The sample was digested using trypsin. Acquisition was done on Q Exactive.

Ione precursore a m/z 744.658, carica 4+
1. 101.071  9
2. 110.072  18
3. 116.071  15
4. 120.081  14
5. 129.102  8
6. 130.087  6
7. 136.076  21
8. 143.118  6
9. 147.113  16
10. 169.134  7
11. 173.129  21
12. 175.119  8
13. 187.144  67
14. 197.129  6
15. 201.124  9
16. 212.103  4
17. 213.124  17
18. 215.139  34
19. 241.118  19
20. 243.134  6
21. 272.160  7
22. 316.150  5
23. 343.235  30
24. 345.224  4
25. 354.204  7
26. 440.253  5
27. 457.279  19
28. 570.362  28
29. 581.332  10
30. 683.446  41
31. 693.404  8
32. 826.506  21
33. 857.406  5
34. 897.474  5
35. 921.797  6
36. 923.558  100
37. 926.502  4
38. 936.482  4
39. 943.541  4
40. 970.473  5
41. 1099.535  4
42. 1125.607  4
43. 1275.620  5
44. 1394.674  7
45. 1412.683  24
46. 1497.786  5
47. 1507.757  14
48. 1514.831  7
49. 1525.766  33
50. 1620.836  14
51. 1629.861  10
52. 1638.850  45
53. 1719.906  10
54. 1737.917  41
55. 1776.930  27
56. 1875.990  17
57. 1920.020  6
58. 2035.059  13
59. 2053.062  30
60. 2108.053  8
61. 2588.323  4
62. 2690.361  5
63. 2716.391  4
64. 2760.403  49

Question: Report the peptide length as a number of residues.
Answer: Its length is 27 residues.

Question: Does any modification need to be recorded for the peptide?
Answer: Yes - methylation on E21.

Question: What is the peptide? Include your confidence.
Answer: ELGQDKADIFSAHLLVLSDPE[Methyl]LLNPVK (90%)

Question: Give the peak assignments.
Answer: 101.071 immonium Q, 110.072 immonium H, 120.081 immonium F, 129.102 y1-H2O, 130.087 y1-NH3, 147.113 y1, 169.134 internal PV-CO, 173.129 internal LS-CO, 197.129 internal PV, 201.124 internal LS, 212.103 internal NP, 213.124 internal PE[Methyl]-CO, 215.139 a2, 241.118 internal PE[Methyl], 243.134 b2, 272.160 a3, 316.150 internal LSD, 343.235 y3, 354.204 internal PE[Methyl]L, 440.253 y4-NH3, 457.279 y4, 570.362 y5, 581.332 internal PE[Methyl]LLN, 683.446 y6, 826.506 y7, 857.406 b8, 923.558 y8, 1099.535 b10-H2O, 1125.607 y10, 1275.620 b12, 1394.674 b13-H2O, 1412.683 b13, 1507.757 b14-H2O, 1525.766 b14, 1620.836 b15-H2O, 1638.850 b15, 1719.906 b16-H2O, 1737.917 b16, 1920.020 b18-H2O, 2035.059 b19-H2O, 2053.062 b19